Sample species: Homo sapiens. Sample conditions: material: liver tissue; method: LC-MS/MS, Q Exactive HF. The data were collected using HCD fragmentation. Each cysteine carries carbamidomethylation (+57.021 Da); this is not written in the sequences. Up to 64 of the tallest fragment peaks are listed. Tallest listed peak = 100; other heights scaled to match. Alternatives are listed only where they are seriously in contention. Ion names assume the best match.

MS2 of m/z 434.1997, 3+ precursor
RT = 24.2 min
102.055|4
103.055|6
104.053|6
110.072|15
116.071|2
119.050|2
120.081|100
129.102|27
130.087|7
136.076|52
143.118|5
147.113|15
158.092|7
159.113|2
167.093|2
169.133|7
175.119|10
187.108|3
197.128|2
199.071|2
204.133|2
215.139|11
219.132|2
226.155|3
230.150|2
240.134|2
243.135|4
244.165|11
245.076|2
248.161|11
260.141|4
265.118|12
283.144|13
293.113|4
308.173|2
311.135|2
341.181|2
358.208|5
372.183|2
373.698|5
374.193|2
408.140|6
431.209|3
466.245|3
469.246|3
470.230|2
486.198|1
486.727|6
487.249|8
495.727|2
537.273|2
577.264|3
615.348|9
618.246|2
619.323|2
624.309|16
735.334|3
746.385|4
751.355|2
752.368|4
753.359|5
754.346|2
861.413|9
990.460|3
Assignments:
y1 +K 147.113
y2 +P 244.165
y3 +N 358.208
y4 +E 487.249
y5 +K 615.348
y5 2+ 308.173
y6 +M 746.385
y6 2+ 373.698
y7 +D 861.413
y7 2+ 431.209
y8 +E 990.460
y8 2+ 495.727
y9 2+ +Y 577.264
b2 +FY 311.135
y1-H2O 129.102
y1-NH3 130.087
y2-H2O 226.155
y3-NH3 341.181
y4-H2O 469.246
y4-NH3 470.230
y8-H2O 2+ 486.727
a2 283.144
int ED 245.076
int MK 260.141
int YE-CO 265.118
int YE 293.113
int YED 408.140
imm. E 102.055
imm. M 104.053
imm. F 120.081
imm. Y 136.076
Suggested sequence: FYEDMKENPK 0.99
PTMs: none
Elemental formula: C58H85N13O19S
Calculated monoisotopic mass: 1299.5805 Da
Precursor mass error: -2.5 ppm
Backbone bonds with an ion: 9 of 9
Order not shown by the fragments: none